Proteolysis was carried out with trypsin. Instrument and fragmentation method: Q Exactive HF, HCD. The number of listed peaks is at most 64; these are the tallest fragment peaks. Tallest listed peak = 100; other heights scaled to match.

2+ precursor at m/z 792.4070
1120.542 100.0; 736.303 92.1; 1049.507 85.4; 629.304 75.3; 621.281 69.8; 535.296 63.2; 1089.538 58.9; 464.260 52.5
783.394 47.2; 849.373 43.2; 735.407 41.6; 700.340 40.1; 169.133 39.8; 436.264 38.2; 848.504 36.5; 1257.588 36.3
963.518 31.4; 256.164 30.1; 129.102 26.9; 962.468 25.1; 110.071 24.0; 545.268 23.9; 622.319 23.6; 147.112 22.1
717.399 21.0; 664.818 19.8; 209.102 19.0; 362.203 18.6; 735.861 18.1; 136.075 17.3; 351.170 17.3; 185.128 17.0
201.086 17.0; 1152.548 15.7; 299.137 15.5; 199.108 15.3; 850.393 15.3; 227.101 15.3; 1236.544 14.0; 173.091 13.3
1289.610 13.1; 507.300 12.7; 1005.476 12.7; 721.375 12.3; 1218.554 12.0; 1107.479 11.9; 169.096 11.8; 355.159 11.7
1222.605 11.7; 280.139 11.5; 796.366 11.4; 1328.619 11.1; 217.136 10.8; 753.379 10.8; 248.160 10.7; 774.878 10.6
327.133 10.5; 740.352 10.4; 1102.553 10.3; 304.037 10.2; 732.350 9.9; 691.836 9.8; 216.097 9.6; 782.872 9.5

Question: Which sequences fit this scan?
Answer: LAAAHASLLN(deam)GSDNTK
ID confidence: 99%
Other contenders: none in contention

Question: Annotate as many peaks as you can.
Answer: H immonium = 110.071, y1-H2O = 129.102, y1 = 147.112, b2 = 185.128, internal AH = 209.102, internal NT = 216.097, y2 = 248.160, b3 = 256.164, internal AAH = 280.139, y3 = 362.203, a5 = 436.264, b5 = 464.260, a6 = 507.300, b6 = 535.296, y6 = 621.281, b7 = 622.319, y12++ = 629.304, y13++ = 664.818, y14-NH3++ = 691.836, y14++ = 700.340, b8-H2O = 717.399, b8 = 735.407, y15++ = 735.861, y7 = 736.303, p-H2O++ = 783.394, b9 = 848.504, y9 = 962.468, b10 = 963.518, y10 = 1049.507, y11 = 1120.542, b13 = 1222.605, y12 = 1257.588, y13 = 1328.619

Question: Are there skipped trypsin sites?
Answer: None.

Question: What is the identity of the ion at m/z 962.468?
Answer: The signal at m/z 962.468 is annotated y9: the last 9 residues (LLNGSDNTK), charge 1+.